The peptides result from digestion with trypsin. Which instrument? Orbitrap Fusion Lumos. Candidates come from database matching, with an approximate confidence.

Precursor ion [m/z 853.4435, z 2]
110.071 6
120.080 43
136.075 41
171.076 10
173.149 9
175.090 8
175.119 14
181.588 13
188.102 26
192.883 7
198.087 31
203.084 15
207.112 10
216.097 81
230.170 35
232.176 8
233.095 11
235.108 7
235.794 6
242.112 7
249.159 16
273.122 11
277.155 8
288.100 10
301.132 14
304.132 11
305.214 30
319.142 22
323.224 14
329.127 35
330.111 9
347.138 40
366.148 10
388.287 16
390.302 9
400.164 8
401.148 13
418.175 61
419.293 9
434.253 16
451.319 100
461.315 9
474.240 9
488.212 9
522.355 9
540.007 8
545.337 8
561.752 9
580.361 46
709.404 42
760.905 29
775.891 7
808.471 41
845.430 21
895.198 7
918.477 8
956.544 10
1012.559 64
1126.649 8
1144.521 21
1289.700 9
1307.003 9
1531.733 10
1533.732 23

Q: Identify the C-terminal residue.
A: Lysine (K).

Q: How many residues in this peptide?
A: It contains 12 residues.

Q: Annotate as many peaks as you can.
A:
m/z 451.319: y1
m/z 580.361: y2
m/z 709.404: y3
m/z 808.471: y4
m/z 1012.559: y6
m/z 216.097: b2
m/z 347.138: b3
m/z 418.175: b4
m/z 198.087: b2-H2O
m/z 329.127: b3-H2O
m/z 330.111: b3-NH3
m/z 400.164: b4-H2O
m/z 401.148: b4-NH3
m/z 188.102: a2
m/z 319.142: a3
m/z 175.090: int(MA-CO)
m/z 203.084: int(MA)
m/z 207.112: int(AY-CO)
m/z 233.095: int(TM)
m/z 235.108: int(AY)
m/z 249.159: int(YI-CO)
m/z 277.155: int(YI)
m/z 304.132: int(TMA)
m/z 366.148: int(MAY)
m/z 120.080: imm(F)
m/z 136.075: imm(Y)
m/z 305.214: intact tag

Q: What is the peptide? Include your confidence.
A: NTMAYIGFVEEK(tmtpro)
Match probability: 99%
Also possible: nothing close

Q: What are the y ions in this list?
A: y1, y2, y3, y4 and y6.

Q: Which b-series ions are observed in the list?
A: b2, b3 and b4.